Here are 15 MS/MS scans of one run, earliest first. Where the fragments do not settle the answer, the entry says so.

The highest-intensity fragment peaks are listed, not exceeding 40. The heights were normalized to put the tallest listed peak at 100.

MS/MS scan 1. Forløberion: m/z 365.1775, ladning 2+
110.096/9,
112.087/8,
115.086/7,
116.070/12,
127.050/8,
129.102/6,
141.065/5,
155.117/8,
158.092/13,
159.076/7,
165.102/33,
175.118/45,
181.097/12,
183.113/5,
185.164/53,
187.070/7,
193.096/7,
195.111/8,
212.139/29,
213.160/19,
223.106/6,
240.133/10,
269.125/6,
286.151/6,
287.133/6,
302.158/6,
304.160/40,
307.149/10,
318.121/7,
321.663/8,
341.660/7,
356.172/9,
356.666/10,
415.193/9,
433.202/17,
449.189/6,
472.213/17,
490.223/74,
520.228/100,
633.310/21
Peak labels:
y(4): 490.223
y(1): 175.118
y(2): 304.160
int S(-h2o)L-H2O: 165.102
a(3): 212.139
y(4)-H2O: 472.213
y(3): 433.202
y(1)-NH3: 158.092
b(3): 240.133
prec-NH3 2+: 356.666
prec-H2O 2+: 356.172
y(3)-H2O: 415.193
int S(-h2o)L-CO: 155.117
Imm-R-NH3: 112.087
b(2): 127.050
int GE: 187.070
int GE-CO: 159.076
y(5) 2+: 302.158
y(2)-NH3: 287.133
y(2)-H2O: 286.151
int S(-h2o)L: 183.113
Top candidate: GS(-h2o)LGEER (prob. 0.85)
Mods: dehydration on S2; Residues the ladder does not order: G1-S2

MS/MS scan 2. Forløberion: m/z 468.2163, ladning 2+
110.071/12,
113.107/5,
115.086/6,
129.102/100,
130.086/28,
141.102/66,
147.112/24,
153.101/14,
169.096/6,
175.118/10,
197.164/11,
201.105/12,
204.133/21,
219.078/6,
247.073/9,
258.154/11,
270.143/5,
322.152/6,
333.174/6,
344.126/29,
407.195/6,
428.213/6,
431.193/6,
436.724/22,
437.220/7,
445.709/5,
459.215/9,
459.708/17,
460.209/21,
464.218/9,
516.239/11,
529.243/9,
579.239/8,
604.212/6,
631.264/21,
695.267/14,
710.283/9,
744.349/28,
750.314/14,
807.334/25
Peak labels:
y(1)-H2O: 129.102
int PMD: 344.126
y(1)-NH3: 130.086
y(6): 807.334
y(1): 147.112
prec-NH3 2+: 459.708
prec-H2O 2+: 459.215
y(3): 464.218
y(5): 710.283
y(4): 579.239
y(2): 333.174
Top candidate: KPMDME(cam)K (prob. 0.40) / KPMD(cam)MEK (prob. 0.25)
Too few site-determining ions to place the modification firmly.

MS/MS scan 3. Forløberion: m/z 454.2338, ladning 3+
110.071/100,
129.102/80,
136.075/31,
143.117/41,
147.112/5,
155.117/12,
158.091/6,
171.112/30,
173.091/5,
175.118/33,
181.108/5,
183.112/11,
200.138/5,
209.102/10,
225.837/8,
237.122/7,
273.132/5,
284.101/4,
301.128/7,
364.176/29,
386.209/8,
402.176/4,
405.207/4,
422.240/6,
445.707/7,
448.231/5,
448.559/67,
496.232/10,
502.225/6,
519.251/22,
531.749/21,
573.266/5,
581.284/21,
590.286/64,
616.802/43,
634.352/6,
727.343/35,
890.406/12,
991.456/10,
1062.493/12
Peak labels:
Imm-H: 110.071
prec-NH3 3+: 448.559
y(5): 590.286
y(11) 2+: 616.802
int AV-CO: 143.117
y(6): 727.343
y(1): 175.118
Imm-Y: 136.075
int AV: 171.112
y(6) 2+: 364.176
y(4): 519.251
y(10) 2+: 581.284
y(9) 2+: 531.749
y(9): 1062.493
y(7): 890.406
b(2)-NH3: 183.112
y(8) 2+: 496.232
y(8): 991.456
int HA: 209.102
b(7) 2+: 386.209
y(7) 2+: 445.707
int YH: 301.128
y(4)-NH3: 502.225
y(1)-NH3: 158.091
b(6): 634.352
b(2): 200.138
int YH-CO: 273.132
int AT: 173.091
y(5)-NH3: 573.266
prec-H2O 3+: 448.231
int HA-CO: 181.108
int TYH: 402.176
y(3): 405.207
Top candidate: KAVATYHANTER (prob. 0.99)
Mods: none; Residues the ladder does not order: T10-E11

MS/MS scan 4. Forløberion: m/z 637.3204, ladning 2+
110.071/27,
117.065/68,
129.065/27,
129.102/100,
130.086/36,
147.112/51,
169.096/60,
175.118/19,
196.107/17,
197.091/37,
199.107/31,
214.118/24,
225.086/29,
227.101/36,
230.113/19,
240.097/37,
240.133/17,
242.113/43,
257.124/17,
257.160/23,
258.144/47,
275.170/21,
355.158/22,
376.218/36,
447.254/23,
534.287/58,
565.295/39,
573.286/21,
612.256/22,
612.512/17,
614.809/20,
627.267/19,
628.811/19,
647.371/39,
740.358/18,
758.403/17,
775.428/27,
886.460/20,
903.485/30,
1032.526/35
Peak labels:
y(1)-H2O: 129.102
a(1): 117.065
y(5): 534.287
y(1): 147.112
y(2)-NH3: 258.144
b(2): 242.113
y(10) 2+: 565.295
y(6): 647.371
y(3): 376.218
y(1)-NH3: 130.086
int PE: 227.101
y(9): 1032.526
int PE-CO: 199.107
y(8): 903.485
y(7): 775.428
a(2): 214.118
y(4): 447.254
y(2)-H2O: 257.160
int PEQ: 355.158
y(2): 275.170
y(8)-NH3: 886.460
b(5): 627.267
prec-NH3 2+: 628.811
int TQ: 230.113
b(6): 740.358
int QQ: 257.124
y(7)-NH3: 758.403
Top candidate: (cam)-SPEQQLSATQK (prob. 0.65)

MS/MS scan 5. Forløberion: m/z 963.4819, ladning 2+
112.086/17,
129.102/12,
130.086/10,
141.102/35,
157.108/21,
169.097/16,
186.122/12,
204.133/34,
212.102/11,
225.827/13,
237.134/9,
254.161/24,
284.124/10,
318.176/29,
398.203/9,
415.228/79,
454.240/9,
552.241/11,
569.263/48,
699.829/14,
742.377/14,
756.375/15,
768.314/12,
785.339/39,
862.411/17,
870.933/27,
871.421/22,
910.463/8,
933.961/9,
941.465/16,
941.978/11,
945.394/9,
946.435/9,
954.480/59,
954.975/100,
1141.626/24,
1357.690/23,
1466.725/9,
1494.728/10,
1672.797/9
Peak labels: no ion series assigned
Top candidate: unknown

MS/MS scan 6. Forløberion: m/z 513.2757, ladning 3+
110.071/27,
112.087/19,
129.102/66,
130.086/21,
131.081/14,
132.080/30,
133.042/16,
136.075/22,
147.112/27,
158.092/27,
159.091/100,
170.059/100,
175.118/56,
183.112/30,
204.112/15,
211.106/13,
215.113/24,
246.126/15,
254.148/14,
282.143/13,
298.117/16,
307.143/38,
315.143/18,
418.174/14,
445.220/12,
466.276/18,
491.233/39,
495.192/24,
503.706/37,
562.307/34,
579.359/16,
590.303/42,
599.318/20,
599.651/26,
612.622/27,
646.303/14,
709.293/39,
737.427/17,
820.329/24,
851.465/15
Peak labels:
y(1): 175.118
b(4): 590.303
b(3): 491.233
a(4): 562.307
y(1)-NH3: 158.092
Imm-Y: 136.075
Imm-R-NH3: 112.087
y(3): 466.276
y(6): 737.427
y(4): 579.359
y(7): 851.465
Top candidate: (cam)-RYNVPNSAIYKR (prob. 0.70)

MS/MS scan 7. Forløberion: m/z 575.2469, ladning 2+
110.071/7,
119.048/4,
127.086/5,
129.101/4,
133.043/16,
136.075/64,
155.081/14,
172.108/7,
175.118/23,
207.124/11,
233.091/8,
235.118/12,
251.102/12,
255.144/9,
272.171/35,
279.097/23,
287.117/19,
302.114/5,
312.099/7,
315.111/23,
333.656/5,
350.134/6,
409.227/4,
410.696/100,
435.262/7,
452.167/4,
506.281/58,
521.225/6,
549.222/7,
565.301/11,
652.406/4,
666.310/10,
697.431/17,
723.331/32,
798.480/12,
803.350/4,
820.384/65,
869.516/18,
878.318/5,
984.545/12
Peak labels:
y(7) 2+: 410.696
y(7): 820.384
y(4): 506.281
y(2): 272.171
y(6): 723.331
int PGC(cam): 315.111
y(1): 175.118
Imm-C(cam): 133.043
int PG: 155.081
int PH: 235.118
int PH-CO: 207.124
y(5): 666.310
y(2)-NH3: 255.144
int PGC(cam)PH: 549.222
b(3)-H2O: 312.099
Imm-H: 110.071
int PG-CO: 127.086
y(5) 2+: 333.656
b(8): 878.318
a(3): 302.114
y(7)-NH3: 803.350
y(3): 409.227
int GC(cam)PH: 452.167
Top candidate: C(pyrocam)SVPGC(cam)PHPR (prob. 0.70)

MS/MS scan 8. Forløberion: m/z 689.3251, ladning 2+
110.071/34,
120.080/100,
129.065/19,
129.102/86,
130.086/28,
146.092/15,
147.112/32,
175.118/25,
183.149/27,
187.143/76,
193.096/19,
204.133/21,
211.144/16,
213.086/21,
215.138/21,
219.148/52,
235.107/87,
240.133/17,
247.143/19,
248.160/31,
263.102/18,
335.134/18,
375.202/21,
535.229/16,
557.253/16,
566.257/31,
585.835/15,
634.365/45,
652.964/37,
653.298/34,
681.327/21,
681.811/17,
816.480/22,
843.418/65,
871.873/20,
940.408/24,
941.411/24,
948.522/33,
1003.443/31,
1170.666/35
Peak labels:
Imm-F: 120.080
y(1)-H2O: 129.102
y(7): 843.418
a(2): 219.148
y(1): 147.112
y(9) 2+: 566.257
y(8): 1003.443
y(1)-NH3: 130.086
b(3): 375.202
b(2): 247.143
y(9)-H2O 2+: 557.253
b(4): 535.229
Top candidate: FVQC(cam)PDGE(cam)LQK (prob. 0.25) / FVQC(cam)PD(cam)GELQK (prob. 0.15)
Too few site-determining ions to place the modification firmly.

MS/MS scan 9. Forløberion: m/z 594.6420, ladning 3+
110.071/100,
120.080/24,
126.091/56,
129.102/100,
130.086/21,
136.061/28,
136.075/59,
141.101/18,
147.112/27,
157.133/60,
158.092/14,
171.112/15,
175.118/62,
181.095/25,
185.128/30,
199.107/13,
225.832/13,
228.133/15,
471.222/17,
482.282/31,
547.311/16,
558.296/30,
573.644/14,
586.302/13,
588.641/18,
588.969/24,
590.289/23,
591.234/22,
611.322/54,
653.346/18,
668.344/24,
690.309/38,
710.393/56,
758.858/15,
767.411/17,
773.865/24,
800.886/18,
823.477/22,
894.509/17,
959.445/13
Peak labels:
Imm-H: 110.071
y(1): 175.118
int AL-CO: 157.133
y(6): 710.393
y(5): 611.322
b(5): 690.309
y(4): 482.282
int AL: 185.128
int PT-H2O: 181.095
prec-NH3 3+: 588.969
y(7): 823.477
b(4): 591.234
prec-H2O 3+: 588.641
y(8): 894.509
b(8)-H2O 2+: 471.222
int PT-CO: 171.112
y(1)-NH3: 158.092
int PT: 199.107
b(8): 959.445
b(10) 2+: 586.302
Top candidate: M(ox)K(cam)EEVPTALVEAHVR (prob. 0.35) / (cam)-M(ox)KEEVPTALVEAHVR (prob. 0.20) / M(ox)KE(cam)EVPTALVEAHVR (prob. 0.10) / M(ox)KEE(cam)VPTALVEAHVR (prob. 0.10)
Too few site-determining ions to place the modification firmly.

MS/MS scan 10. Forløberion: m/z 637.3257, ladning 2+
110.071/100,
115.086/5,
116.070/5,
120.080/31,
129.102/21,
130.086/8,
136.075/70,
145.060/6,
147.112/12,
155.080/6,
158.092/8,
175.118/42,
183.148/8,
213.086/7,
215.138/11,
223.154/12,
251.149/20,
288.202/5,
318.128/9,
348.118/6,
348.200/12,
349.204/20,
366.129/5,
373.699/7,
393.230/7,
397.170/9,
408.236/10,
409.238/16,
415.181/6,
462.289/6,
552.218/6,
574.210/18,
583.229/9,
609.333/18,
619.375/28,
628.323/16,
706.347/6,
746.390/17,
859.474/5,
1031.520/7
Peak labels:
Imm-H: 110.071
Imm-Y: 136.075
y(1): 175.118
int LH: 251.149
y(5): 609.333
y(6): 746.390
prec-H2O 2+: 628.323
int LH-CO: 223.154
a(2): 215.138
b(3)-H2O: 397.170
y(1)-NH3: 158.092
y(8): 1031.520
y(6) 2+: 373.699
b(3): 415.181
y(7): 859.474
Top candidate: ELD(cam)LHGLYTR (prob. 0.70) / (cam)-ELDLHGLYTR (prob. 0.15)
Too few site-determining ions to place the modification firmly.

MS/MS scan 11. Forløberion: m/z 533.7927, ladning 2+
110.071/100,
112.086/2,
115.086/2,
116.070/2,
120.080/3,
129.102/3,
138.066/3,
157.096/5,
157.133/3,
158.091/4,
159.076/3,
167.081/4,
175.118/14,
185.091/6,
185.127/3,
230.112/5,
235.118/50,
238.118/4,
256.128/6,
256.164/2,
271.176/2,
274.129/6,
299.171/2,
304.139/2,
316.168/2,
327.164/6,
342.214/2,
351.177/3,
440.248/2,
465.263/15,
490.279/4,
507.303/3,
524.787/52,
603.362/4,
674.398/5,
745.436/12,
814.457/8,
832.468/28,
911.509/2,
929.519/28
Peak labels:
Imm-H: 110.071
prec-H2O 2+: 524.787
b(2): 235.118
y(8): 832.468
y(9): 929.519
y(9) 2+: 465.263
y(1): 175.118
y(7): 745.436
y(8)-H2O: 814.457
int PSAA: 327.164
int PS: 185.091
int PSA: 256.128
int SAA: 230.112
y(6): 674.398
int PS-CO: 157.096
y(4): 490.279
int PSA-H2O: 238.118
y(5): 603.362
y(1)-NH3: 158.091
int PS-H2O: 167.081
int AL-CO: 157.133
int AL: 185.127
int SA: 159.076
y(2)-NH3: 271.176
y(9)-H2O: 911.509
int ALM: 316.168
Imm-R-NH3: 112.086
int AAL: 256.164
b(3)-H2O: 304.139
int PSAAL: 440.248
y(3)-NH3: 342.214
Top candidate: HPSAALMALR (prob. 0.99)
Mods: none; Residues the ladder does not order: M7-L9

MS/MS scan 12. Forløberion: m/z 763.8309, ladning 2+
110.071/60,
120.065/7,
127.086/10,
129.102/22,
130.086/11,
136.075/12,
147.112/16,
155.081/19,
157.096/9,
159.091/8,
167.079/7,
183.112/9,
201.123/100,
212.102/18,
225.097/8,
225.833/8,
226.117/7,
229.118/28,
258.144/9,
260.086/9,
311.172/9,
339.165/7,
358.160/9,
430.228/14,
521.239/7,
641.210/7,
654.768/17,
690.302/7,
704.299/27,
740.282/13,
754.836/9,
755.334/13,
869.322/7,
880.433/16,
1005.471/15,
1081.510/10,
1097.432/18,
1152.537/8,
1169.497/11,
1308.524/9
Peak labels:
a(2): 201.123
Imm-H: 110.071
b(2): 229.118
b(13) 2+: 704.299
int PN: 212.102
b(10): 1097.432
b(12) 2+: 654.768
y(4): 430.228
y(11): 1169.497
b(12): 1308.524
b(3): 358.160
int VPN: 311.172
int SH: 225.097
y(1): 120.065
Top candidate: DLEGDEDSHVPNVT (prob. 0.75)

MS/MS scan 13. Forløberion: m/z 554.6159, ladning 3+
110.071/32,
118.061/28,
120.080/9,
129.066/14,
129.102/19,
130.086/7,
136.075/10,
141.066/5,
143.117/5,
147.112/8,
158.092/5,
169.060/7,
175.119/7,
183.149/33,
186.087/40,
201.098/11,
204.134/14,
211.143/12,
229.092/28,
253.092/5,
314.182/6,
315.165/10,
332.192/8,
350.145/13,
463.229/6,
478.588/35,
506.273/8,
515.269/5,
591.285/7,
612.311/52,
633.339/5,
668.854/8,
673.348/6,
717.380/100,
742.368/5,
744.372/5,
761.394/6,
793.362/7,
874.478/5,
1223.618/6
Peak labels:
y(13) 2+: 717.380
y(11) 2+: 612.311
int QG: 186.087
y(13) 3+: 478.588
int PL-CO: 183.149
Imm-H: 110.071
b(2): 229.092
y(1)-H2O: 129.102
y(2): 204.134
int PDH: 350.145
int PL: 211.143
a(2): 201.098
y(3)-NH3: 315.165
y(1): 147.112
y(3): 332.192
y(9) 2+: 506.273
y(12) 2+: 668.854
y(1)-NH3: 130.086
int PDHLQ: 591.285
y(7): 761.394
int LPDH: 463.229
y(11): 1223.618
y(3)-H2O: 314.182
y(8): 874.478
y(7)-NH3: 744.372
y(6): 633.339
int DH: 253.092
int QG-CO: 158.092
Top candidate: (carb)-GQPLPDHLQMAVQGK (prob. 0.85)
Mods: carbamylation on the N-terminus; Residues the ladder does not order: G1-Q2, P5-D6, M10-V12

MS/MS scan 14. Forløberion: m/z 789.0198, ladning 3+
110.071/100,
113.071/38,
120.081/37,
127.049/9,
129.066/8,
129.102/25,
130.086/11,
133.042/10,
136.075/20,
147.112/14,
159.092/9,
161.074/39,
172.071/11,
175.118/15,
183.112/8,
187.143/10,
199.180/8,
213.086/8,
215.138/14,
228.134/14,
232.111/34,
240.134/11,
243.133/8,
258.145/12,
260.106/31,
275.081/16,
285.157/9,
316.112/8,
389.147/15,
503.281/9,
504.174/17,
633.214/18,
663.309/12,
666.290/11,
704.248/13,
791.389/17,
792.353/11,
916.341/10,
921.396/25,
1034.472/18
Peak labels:
a(1): 161.074
a(2): 232.111
b(2): 260.106
y(8): 921.396
y(1)-H2O: 129.102
y(9): 1034.472
b(5): 633.214
b(4): 504.174
int C(cam)GG: 275.081
b(3): 389.147
y(1): 147.112
int NL: 228.134
int TI: 215.138
b(6): 704.248
y(2)-H2O: 258.145
y(6): 663.309
y(1)-NH3: 130.086
int GN: 172.071
y(7): 792.353
int TI-CO: 187.143
Imm-C(cam): 133.042
b(8)-H2O: 916.341
y(5): 503.281
int IGN: 285.157
int IE: 243.133
int AED: 316.112
Top candidate: (cam)-MAEDEAETIGNLIEEC(cam)GGLEK (prob. 0.70)

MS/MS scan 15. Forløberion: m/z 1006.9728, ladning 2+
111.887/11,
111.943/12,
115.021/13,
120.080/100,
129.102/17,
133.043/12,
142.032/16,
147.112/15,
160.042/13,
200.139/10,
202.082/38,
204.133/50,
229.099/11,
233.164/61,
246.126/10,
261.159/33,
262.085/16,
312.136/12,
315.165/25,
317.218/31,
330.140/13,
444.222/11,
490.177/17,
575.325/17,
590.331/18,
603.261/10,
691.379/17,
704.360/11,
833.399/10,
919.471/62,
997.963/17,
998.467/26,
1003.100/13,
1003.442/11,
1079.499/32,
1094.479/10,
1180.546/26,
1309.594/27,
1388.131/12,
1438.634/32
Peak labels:
Imm-F: 120.080
y(8): 919.471
a(2): 233.164
y(2): 204.133
int SN: 202.082
b(2): 261.159
y(12): 1438.634
y(9): 1079.499
y(3): 317.218
y(11): 1309.594
prec-NH3 2+: 998.467
y(10): 1180.546
int LSN: 315.165
y(5): 590.331
int TC(cam)PM: 490.177
prec-H2O 2+: 997.963
y(1)-H2O: 129.102
y(6): 691.379
int TC(cam): 262.085
y(1): 147.112
Imm-C(cam): 133.043
b(6): 704.360
int PM: 229.099
b(4)-H2O: 444.222
b(9): 1094.479
int PMTC(cam)I: 603.261
b(7): 833.399
Top candidate: FLSNLEETC(cam)PMTC(cam)ILGK (prob. 0.99)
Mods: carbamidomethylation on C9 and carbamidomethylation on C13; Residues the ladder does not order: F1-L2, S3-L5, P10-M11, C13-I14

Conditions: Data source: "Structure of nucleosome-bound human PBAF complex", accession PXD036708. The sample analysed here came from Homo sapiens. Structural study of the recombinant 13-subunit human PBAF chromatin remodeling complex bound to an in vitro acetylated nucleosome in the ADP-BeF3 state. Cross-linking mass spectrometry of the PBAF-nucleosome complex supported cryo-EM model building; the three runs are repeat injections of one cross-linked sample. Recorded for this sample: strain: Expi293F; material: purified recombinant PBAF complex bound to acetylated nucleosome; treatment: DSS cross-linking with ADP-BeF3. Proteins were proteolysed with trypsin. Spectra from Q Exactive, fragmentation method HCD.